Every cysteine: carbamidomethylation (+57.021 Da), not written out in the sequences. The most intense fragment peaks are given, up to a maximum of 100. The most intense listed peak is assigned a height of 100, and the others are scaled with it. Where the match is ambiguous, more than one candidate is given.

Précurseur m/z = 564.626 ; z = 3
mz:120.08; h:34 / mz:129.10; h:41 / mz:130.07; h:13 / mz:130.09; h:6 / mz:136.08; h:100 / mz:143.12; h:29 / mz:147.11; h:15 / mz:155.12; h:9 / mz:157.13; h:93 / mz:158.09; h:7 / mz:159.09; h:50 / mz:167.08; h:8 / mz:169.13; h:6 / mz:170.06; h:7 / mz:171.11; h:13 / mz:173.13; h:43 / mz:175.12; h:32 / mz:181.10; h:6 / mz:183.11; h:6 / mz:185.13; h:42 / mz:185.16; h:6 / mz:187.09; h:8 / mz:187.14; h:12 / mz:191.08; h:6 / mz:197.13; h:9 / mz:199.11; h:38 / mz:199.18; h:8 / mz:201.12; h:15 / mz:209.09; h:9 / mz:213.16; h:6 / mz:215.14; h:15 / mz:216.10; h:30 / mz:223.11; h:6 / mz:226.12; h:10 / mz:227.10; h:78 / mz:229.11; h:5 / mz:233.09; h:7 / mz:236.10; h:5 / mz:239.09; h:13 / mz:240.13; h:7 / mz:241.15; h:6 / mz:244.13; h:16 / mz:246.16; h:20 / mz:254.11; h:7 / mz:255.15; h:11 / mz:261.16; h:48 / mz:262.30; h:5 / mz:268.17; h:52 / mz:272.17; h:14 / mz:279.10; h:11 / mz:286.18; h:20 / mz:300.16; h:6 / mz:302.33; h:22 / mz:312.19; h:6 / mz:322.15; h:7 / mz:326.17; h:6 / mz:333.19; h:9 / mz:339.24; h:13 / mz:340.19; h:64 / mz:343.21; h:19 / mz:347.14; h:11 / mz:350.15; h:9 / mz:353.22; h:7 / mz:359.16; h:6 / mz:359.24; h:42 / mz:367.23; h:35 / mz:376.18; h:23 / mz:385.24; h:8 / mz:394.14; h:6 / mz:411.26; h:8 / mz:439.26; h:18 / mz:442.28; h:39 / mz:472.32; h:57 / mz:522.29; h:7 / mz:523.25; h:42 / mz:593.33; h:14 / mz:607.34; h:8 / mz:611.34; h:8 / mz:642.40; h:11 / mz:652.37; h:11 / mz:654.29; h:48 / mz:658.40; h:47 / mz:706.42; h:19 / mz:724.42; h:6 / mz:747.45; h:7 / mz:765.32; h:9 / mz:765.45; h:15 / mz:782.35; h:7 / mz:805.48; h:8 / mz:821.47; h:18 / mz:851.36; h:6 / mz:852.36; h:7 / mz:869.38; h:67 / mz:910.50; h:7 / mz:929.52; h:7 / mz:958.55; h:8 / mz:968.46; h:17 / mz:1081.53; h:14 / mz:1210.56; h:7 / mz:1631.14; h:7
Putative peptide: ALTVPELVSQMFDNK
ID confidence: 0.99
Modified residues: none; Chemical formula: C75H122N18O24S; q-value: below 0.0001; Protein match: Tubulin beta chain (QR46_4886, A0A132NM57); Protein positions: 283-297
Peak assignments:
147.11  y1
261.16  y2
376.18  y3
523.25  y4
654.29  y5
782.35  y6
869.38  y7
968.46  y8
1081.53  y9
1210.56  y10
185.13  b2
286.18  b3
385.24  b4
611.34  b6
724.42  b7
129.10  y1-H2O
130.09  y1-NH3
244.13  y2-NH3
359.16  y3-NH3
765.32  y6-NH3
851.36  y7-H2O
852.36  y7-NH3
268.17  b3-H2O
367.23  b4-H2O
593.33  b6-H2O
706.42  b7-H2O
805.48  b8-H2O
157.13  a2
326.17  internal VPE
340.19  internal PEL
347.14  internal SQM
394.14  internal MFD
439.26  internal VPEL
120.08  imm. F

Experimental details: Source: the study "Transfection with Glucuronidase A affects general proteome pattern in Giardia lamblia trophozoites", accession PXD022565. The analysed material came from Giardia duodenalis assemblage B. Sample conditions: strain: WBC6; material: trophozoites; genotype: wild type (untransfected); medium: modified TYI-S-33. The protease used was trypsin. Fragment spectra were generated by HCD and measured on Q Exactive HF.